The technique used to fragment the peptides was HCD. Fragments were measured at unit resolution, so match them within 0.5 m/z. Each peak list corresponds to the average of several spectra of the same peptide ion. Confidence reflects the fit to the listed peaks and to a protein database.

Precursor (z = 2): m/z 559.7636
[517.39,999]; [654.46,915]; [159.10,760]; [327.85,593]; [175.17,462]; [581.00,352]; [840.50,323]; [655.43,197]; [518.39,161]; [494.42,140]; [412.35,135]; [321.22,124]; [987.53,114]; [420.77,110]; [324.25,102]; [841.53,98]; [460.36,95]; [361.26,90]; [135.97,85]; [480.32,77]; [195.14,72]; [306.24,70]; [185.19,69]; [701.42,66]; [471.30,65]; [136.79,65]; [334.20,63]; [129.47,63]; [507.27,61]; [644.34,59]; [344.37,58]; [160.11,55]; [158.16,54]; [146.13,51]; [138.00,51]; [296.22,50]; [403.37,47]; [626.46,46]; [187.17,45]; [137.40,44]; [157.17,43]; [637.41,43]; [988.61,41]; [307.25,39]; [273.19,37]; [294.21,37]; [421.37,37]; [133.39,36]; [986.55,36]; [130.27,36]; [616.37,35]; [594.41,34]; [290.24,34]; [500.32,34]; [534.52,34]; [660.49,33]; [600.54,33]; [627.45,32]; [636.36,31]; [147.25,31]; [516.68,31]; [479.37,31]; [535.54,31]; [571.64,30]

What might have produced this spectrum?
MFWHGVADR
Estimated confidence: almost certain
Close rivals: n/a

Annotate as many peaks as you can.
- y1-H2O+, 157.17
- y1-NH3+, 158.16
- imm. W, 159.10
- y1+, 175.17
- y2-NH3+, 273.19
- y2+, 290.24
- b5-H2O++, 321.22
- y6++, 327.85
- y3+, 361.26
- y7++, 420.77
- y4+, 460.36
- y8++, 494.42
- y5-NH3+, 500.32
- y5+, 517.39
- y5+ isotope, 518.39
- y6-H2O+, 636.36
- y6-NH3+, 637.41
- y6+, 654.46
- y6+ isotope, 655.43
- y7+, 840.50
- y7+ isotope, 841.53
- y8+, 987.53
- y8+ isotope, 988.61

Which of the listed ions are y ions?
y1, y2, y3, y4, y5, y6, y7 and y8.